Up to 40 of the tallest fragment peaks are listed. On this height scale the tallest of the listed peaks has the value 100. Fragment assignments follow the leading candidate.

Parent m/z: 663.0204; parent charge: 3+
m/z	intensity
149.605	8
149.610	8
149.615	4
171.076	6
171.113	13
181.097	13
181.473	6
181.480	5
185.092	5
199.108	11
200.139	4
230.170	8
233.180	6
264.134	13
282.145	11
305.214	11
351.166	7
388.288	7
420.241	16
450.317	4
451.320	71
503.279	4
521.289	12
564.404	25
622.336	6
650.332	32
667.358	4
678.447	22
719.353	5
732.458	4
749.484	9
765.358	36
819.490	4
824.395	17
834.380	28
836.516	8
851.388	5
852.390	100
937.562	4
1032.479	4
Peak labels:
451.320: y(1) +K(tmtpro)
564.404: y(2) +L
678.447: y(3) +N
749.484: y(4) +A
836.516: y(5) +S
937.562: y(6) +T
420.241: b(1) +(tmtpro)-D
521.289: b(2) +T
650.332: b(3) +E
765.358: b(4) +N(deam)
852.390: b(5) +S
732.458: y(4)-NH3
819.490: y(5)-NH3
503.279: b(2)-H2O
834.380: b(5)-H2O
1032.479: b(7)-H2O
622.336: a(3)
824.395: a(5)
171.113: int. PT-CO
181.097: int. PT-H2O
185.092: int. SP
199.108: int. PT
305.214: cleaved tag
Top hit: (tmtpro)-DTEN(deam)SPTTSANLK(tmtpro)
Probability correct: 0.99
Modified residues: a TMTpro tag on the N-terminus, deamidation on N4 and a TMTpro tag on K13; Chemical formula: C71[13C]14H141N17[15N]4O32; Matched intensity: 81%; Species: Mus musculus; Order taken from the database: P6-T7

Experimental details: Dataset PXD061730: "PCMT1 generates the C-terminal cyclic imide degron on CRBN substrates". Organisms in this study: Homo sapiens and Mus musculus. Sample details: run type: fraction series; material: hippocampus; tmt channels: wild type and Crbn knockout mice (4 each); fraction: 10. Proteolytic enzyme: trypsin. The instrument in this experiment was Orbitrap Eclipse; ions were fragmented by HCD.